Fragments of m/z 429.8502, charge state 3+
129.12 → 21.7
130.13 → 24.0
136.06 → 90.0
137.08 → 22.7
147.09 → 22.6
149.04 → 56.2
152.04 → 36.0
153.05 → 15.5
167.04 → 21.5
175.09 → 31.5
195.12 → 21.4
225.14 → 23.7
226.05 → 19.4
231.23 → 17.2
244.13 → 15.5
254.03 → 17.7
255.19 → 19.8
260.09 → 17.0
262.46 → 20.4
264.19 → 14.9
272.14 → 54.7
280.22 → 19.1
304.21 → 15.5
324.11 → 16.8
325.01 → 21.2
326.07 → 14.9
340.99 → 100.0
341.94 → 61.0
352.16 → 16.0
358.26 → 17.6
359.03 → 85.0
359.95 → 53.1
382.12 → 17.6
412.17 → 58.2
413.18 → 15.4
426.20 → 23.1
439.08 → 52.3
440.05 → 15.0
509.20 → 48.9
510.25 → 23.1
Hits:
1) DEHGLEPAS[Phospho]PR, probability 0.95
Modifications: phosphorylation on S9 | Molecular formula: C50H79N16O22P | Monoisotopic mass: 1286.5292 Da | Precursor error: -0.4 ppm | Bonds covered: 4 of 10 | Protein's organism: Mus musculus
Peak assignments:
129.12 → 21.7 unassigned
130.13 → 24.0 unassigned
136.06 → 90.0 unassigned
137.08 → 22.7 unassigned
147.09 → 22.6 unassigned
149.04 → 56.2 unassigned
152.04 → 36.0 unassigned
153.05 → 15.5 unassigned
167.04 → 21.5 unassigned
175.09 → 31.5 y1
195.12 → 21.4 unassigned
225.14 → 23.7 unassigned
226.05 → 19.4 unassigned
231.23 → 17.2 unassigned
244.13 → 15.5 unassigned
254.03 → 17.7 unassigned
255.19 → 19.8 unassigned
260.09 → 17.0 unassigned
262.46 → 20.4 unassigned
264.19 → 14.9 unassigned
272.14 → 54.7 y2
280.22 → 19.1 unassigned
304.21 → 15.5 y5^2
324.11 → 16.8 unassigned
325.01 → 21.2 unassigned
326.07 → 14.9 unassigned
340.99 → 100.0 unassigned
341.94 → 61.0 unassigned
352.16 → 16.0 unassigned
358.26 → 17.6 unassigned
359.03 → 85.0 unassigned
359.95 → 53.1 unassigned
382.12 → 17.6 b3
412.17 → 58.2 y4-98
413.18 → 15.4 y4-98 isotope
426.20 → 23.1 unassigned
439.08 → 52.3 y3 or b4
440.05 → 15.0 unassigned
509.20 → 48.9 unassigned
510.25 → 23.1 unassigned

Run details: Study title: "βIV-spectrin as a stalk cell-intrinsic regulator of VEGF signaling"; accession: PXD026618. Sample organism: Mus musculus. Recorded for this sample: material: endothelial cells; extract: phosphopeptide enrichment, TiO2. Acquisition instrument: Orbitrap Fusion Lumos. Low-resolution MS/MS; allow 0.5 m/z on fragment masses.